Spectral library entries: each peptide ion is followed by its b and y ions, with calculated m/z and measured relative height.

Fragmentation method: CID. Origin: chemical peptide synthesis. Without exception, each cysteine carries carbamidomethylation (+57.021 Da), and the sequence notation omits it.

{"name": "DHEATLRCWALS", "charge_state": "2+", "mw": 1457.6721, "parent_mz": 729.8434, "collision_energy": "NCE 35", "productMz": [219.134, 253.093, 290.171, 382.136, 412.206, 453.173, 453.237, 476.250, 492.222, 554.221, 585.261, 603.800, 620.780, 636.281, 667.305, 672.330, 677.322, 792.382, 823.406, 905.466, 983.436, 1006.514, 1077.551, 1169.516, 1206.594, 1240.553, 1353.637], "i": [1, 4, 1, 5, 1, 3, 3, 1, 2, 2, 16, 1, 100, 2, 2, 6, 76, 5, 5, 4, 3, 6, 7, 3, 7, 5, 1], "ion": ["y2", "b2", "y3", "b3", "b7^2", "b4", "y7^2", "y4", "b8^2", "b5", "b9^2", "y10^2", "b10^2", "y5", "b6", "y11^2", "b11^2", "y6", "b7", "y7", "b8", "y8", "y9", "b9", "y10", "b10", "b11"]}

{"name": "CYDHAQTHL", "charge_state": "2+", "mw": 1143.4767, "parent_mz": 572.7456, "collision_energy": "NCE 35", "productMz": [269.161, 324.101, 324.116, 353.685, 370.208, 411.199, 438.669, 439.128, 498.267, 507.198, 569.304, 576.187, 647.224, 706.363, 775.283, 821.390, 876.331, 984.453, 1013.389], "i": [19, 9, 9, 5, 18, 11, 6, 15, 69, 100, 1, 1, 14, 28, 19, 34, 21, 1, 3], "ion": ["y2", "b2", "b5^2", "y6^2", "y3", "y7^2", "b7^2", "b3", "y4", "b8^2", "y5", "b4", "b5", "y6", "b6", "y7", "b7", "y8", "b8"]}

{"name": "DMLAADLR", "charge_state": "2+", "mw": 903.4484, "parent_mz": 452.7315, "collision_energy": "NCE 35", "productMz": [175.119, 247.075, 273.156, 288.203, 329.698, 360.159, 395.218, 403.230, 431.196, 474.267, 502.233, 545.304, 617.260, 658.388, 730.344], "i": [2, 51, 1, 10, 9, 53, 2, 16, 39, 56, 11, 100, 6, 81, 2], "ion": ["y1", "b2", "y5^2", "y2", "y6^2", "b3", "y7^2", "y3", "b4", "y4", "b5", "y5", "b6", "y6", "b7"]}

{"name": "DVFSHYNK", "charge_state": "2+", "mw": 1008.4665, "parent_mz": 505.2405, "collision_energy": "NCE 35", "productMz": [147.113, 215.103, 261.156, 281.143, 293.635, 362.171, 375.166, 398.193, 424.219, 432.188, 447.727, 449.203, 561.278, 586.262, 648.310, 749.325, 795.378, 863.368, 894.447], "i": [6, 21, 15, 8, 2, 11, 7, 100, 29, 14, 71, 19, 25, 22, 63, 17, 82, 30, 1], "ion": ["y1", "b2", "y2", "y4^2", "b5^2", "b3", "b6^2", "y6^2", "y3", "b7^2", "y7^2", "b4", "y4", "b5", "y5", "b6", "y6", "b7", "y7"]}

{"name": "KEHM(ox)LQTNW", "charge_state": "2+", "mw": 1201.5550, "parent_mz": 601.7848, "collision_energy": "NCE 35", "productMz": [205.097, 258.145, 319.140, 328.165, 392.195, 395.204, 420.188, 442.718, 473.216, 499.740, 537.737, 542.239, 548.246, 655.323, 661.330, 783.382, 808.366, 884.429, 945.425, 998.472, 1074.467], "i": [5, 4, 11, 1, 3, 12, 13, 5, 4, 100, 2, 13, 11, 17, 6, 35, 6, 16, 8, 9, 2], "ion": ["y1", "b2", "y2", "b5^2", "b6^2", "b3", "y3", "b7^2", "y7^2", "b8^2", "y8^2", "b4", "y4", "b5", "y5", "b6", "y6", "b7", "y7", "b8", "y8"]}

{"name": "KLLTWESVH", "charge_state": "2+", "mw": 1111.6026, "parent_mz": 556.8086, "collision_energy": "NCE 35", "productMz": [156.077, 236.114, 242.186, 255.145, 329.153, 342.177, 355.270, 379.677, 386.224, 456.318, 471.220, 479.274, 492.761, 642.397, 657.299, 758.347, 771.440, 858.472, 871.431, 957.540, 984.515], "i": [2, 1, 9, 3, 1, 15, 14, 1, 1, 13, 20, 1, 1, 10, 39, 61, 18, 7, 100, 94, 69], "ion": ["y1", "y4^2", "b2", "y2", "y5^2", "y3", "b3", "y6^2", "b6^2", "b4", "y4", "b8^2", "y8^2", "b5", "y5", "y6", "b6", "b7", "y7", "b8", "y8"]}

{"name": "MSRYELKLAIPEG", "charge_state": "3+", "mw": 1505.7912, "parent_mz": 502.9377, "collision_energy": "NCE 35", "productMz": [188.094, 205.082, 219.080, 302.135, 334.147, 364.221, 375.181, 390.689, 415.219, 420.763, 454.737, 485.284, 486.256, 511.279, 538.244, 546.797, 599.340, 603.339, 651.866, 667.287, 688.383, 716.387, 727.435, 780.371, 840.519, 908.466, 1021.550, 1288.726], "i": [1, 1, 1, 32, 1, 1, 2, 1, 12, 1, 3, 7, 2, 1, 1, 14, 1, 100, 6, 2, 3, 38, 1, 6, 1, 1, 1, 1], "ion": ["b3^2", "y2", "b2", "y3", "b5^2", "y7^2", "b3", "b6^2", "y4", "y8^2", "b7^2", "y9^2", "y5", "b8^2", "b4", "b9^2", "y6", "b10^2", "b11^2", "b5", "y12^2", "b12^2", "y7", "b6", "y8", "b7", "b8", "y11"]}